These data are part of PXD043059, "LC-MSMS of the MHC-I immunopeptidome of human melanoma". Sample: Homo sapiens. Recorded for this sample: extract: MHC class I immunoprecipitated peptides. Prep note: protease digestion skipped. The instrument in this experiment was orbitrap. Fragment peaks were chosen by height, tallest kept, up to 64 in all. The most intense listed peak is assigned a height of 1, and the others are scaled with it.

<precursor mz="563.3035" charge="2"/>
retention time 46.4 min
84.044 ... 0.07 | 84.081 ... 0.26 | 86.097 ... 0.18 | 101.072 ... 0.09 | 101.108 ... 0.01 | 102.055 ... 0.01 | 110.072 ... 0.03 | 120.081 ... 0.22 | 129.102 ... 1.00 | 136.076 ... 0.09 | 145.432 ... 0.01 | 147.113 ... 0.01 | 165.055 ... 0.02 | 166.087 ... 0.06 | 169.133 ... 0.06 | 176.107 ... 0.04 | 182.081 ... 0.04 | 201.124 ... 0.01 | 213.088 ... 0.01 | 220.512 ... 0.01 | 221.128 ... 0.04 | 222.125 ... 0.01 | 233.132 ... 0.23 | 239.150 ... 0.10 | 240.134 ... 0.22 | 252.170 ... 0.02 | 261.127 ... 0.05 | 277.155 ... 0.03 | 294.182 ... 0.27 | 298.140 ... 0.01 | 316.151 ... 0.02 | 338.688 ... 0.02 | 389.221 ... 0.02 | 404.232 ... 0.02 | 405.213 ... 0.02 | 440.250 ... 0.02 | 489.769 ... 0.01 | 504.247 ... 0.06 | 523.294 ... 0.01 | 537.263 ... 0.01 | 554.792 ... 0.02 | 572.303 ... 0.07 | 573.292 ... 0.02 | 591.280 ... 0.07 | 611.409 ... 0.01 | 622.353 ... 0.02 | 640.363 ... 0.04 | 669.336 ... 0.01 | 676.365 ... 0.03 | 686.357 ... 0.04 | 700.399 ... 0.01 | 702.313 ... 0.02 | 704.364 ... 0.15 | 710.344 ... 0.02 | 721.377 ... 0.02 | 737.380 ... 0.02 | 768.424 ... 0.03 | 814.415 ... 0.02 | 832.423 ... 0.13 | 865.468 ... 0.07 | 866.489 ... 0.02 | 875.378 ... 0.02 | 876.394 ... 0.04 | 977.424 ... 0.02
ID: M[Oxidation]IKDSIQKF (confidence 99%)
Mods: oxidation on M1
Calculated monoisotopic mass: 1124.5900 Da
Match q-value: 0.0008
Protein's organism: Homo sapiens
Observed mass: 1124.592 Da
Fragment annotation:
m/z 84.044: immonium Q-NH3
m/z 84.081: immonium K-NH3
m/z 86.097: immonium L/I
m/z 101.072: immonium Q
m/z 101.108: immonium K
m/z 120.081: immonium F
m/z 166.087: y1
m/z 233.132: a2
m/z 261.127: b2
m/z 277.155: y2-NH3
m/z 294.182: y2
m/z 298.140: int. DSI-H2O
m/z 316.151: int. DSI
m/z 389.221: b3
m/z 404.232: y3-H2O
m/z 405.213: y3-NH3
m/z 440.250: b4-CH4SO
m/z 504.247: b4
m/z 554.792: precursor-NH3²⁺
m/z 591.280: b5
m/z 622.353: y5
m/z 640.363: b6-CH4SO
m/z 676.365: a6
m/z 686.357: b6-H2O
m/z 704.364: b6
m/z 737.380: y6
m/z 768.424: b7-CH4SO
m/z 814.415: b7-H2O
m/z 832.423: b7
m/z 865.468: y7